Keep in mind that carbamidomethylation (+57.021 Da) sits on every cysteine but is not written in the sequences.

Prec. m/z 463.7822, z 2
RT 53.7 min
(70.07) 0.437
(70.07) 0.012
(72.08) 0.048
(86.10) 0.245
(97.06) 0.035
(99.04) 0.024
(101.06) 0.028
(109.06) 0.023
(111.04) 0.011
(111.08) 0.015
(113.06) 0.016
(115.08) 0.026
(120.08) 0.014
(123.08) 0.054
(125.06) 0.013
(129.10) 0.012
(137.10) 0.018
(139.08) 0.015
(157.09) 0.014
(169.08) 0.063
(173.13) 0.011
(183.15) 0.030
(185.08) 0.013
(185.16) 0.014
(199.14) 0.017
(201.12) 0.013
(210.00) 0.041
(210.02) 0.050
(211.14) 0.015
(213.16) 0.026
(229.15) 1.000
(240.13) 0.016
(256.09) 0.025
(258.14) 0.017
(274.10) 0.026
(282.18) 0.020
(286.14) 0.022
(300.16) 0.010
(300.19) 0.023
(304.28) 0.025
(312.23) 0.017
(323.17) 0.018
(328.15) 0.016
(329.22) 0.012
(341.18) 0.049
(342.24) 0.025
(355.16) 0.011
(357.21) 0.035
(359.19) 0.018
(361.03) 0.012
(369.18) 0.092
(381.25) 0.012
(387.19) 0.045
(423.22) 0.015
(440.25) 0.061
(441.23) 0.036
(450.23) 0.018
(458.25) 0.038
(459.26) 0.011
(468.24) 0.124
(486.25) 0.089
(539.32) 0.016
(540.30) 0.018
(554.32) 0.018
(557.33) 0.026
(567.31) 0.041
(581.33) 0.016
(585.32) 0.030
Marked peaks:
* 229.15 = y2
* 342.24 = y3
* 274.10 = b3
* 387.19 = b4
* 486.25 = b5
* 585.32 = b6
* 211.14 = y2-H2O
* 256.09 = b3-H2O
* 369.18 = b4-H2O
* 468.24 = b5-H2O
* 567.31 = b6-H2O
* 359.19 = a4
* 557.33 = a6
* 173.13 = int. SL-CO
* 185.16 = int. LV-CO
* 199.14 = int. VV
* 201.12 = int. SL
* 213.16 = int. LV
* 240.13 = int. GSL-H2O
* 258.14 = int. GSL
* 282.18 = int. SLV-H2O
* 300.19 = int. SLV
* 312.23 = int. LVV
* 357.21 = int. GSLV
* 70.07 = P immonium
* 72.08 = V immonium
* 86.10 = L/I immonium
Sequence: EGSLVVIPL (high, 99%)
Chemical formula: C43H75N9O13
Calculated monoisotopic mass: 925.5484 Da
Precursor error: +1.5 ppm
Bonds covered: 5 of 8
From protein: Ubiquitin-like domain-containing protein (TGGT1_266970, S7UHF3)
Residues: 298-306
Precursor neutral mass: 925.550 Da
Order taken from the database: E1-S3, P8-L9

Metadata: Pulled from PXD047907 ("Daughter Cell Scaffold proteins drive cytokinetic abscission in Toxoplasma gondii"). The sample material stems from Toxoplasma gondii GT1. Experimental condition: material: tachyzoites. The enzyme used for digestion was trypsin. Data were collected on Q Exactive.